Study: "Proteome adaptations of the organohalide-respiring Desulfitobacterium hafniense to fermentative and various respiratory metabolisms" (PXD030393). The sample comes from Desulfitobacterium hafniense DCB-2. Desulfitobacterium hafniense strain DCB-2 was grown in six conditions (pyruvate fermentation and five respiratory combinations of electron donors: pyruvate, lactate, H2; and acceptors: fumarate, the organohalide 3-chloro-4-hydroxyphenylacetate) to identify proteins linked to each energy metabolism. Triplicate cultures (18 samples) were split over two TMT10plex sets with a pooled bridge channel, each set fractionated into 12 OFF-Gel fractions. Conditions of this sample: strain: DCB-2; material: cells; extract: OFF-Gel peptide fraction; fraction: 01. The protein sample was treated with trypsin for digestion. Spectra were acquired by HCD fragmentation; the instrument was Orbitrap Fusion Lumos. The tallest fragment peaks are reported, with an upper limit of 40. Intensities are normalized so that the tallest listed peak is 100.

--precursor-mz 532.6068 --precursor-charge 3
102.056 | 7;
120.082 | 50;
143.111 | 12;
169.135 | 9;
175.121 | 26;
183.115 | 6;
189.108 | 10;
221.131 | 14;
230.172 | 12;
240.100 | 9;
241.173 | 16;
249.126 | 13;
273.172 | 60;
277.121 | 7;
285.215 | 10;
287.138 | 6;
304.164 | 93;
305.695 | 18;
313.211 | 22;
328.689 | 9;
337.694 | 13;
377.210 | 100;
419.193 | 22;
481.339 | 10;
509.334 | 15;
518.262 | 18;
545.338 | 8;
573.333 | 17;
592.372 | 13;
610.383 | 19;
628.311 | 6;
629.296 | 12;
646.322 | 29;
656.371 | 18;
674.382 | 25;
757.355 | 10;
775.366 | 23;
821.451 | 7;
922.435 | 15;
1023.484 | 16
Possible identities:
- (+229.16)-M(+15.99)PVTFEQVDER: confident
Mods: a TMT 6/10/11-plex tag on the N-terminus and oxidation on M1
Intensity explained: 73%
Bonds covered: 9 of 10
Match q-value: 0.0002
Protein: Carboxyl-terminal protease (Dhaf_4427, B8FVN0)
Taxon: Desulfitobacterium hafniense
Precursor neutral mass: 1594.799 Da
Annotation: 102.056 -> immonium E | 120.082 -> immonium F | 175.121 -> y1 | 221.131 -> int. TF-CO | 230.172 -> whole tag | 249.126 -> int. TF | 277.121 -> int. FE | 287.138 -> y2-NH3 | 304.164 -> y2 | 377.210 -> b1 | 419.193 -> y3 | 509.334 -> b3-CH4SO | 518.262 -> y4 | 545.338 -> a3 | 573.333 -> b3 | 610.383 -> b4-CH4SO | 628.311 -> y5-H2O | 629.296 -> y5-NH3 | 646.322 -> y5 | 656.371 -> b4-H2O | 674.382 -> b4 | 757.355 -> y6-H2O | 775.366 -> y6 | 821.451 -> b5 | 922.435 -> y7 | 1023.484 -> y8